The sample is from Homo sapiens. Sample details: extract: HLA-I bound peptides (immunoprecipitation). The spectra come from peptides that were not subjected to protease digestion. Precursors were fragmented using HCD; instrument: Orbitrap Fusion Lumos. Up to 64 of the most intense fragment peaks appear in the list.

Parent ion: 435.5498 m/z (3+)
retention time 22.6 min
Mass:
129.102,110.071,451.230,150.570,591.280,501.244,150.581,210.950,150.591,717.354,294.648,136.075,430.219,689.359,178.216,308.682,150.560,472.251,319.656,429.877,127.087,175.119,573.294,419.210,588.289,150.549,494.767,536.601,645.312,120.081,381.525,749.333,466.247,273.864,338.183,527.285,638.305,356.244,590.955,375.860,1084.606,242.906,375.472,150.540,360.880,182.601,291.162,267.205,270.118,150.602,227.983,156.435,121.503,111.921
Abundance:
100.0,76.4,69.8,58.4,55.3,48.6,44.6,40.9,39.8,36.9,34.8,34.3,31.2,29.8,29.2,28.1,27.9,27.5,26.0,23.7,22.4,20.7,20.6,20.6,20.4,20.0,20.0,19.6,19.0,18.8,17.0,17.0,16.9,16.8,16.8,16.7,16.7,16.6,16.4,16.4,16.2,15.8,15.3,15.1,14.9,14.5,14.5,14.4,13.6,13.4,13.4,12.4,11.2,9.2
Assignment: IRSDTSGHFER
Estimated confidence: near certain
Elemental formula: C54H85N19O19
Monoisotopic mass: 1303.6269 Da
Precursor error: +0.5 ppm
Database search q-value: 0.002
Protein match: Annexin A7 (ANXA7, P20073)
Precursor neutral mass: 1303.628 Da
Residues whose order the peaks leave open: I1-D4
Ion assignments: 110.071 -> Imm-H; 120.081 -> Imm-F; 127.087 -> b2-NH3^2+; 175.119 -> y1; 294.648 -> y4^2+; 429.877 -> precursor-NH3^3+; 451.230 -> y3; 472.251 -> b4; 501.244 -> b9^2+; 573.294 -> b5; 588.289 -> y4; 645.312 -> y5; 689.359 -> a7; 717.354 -> b7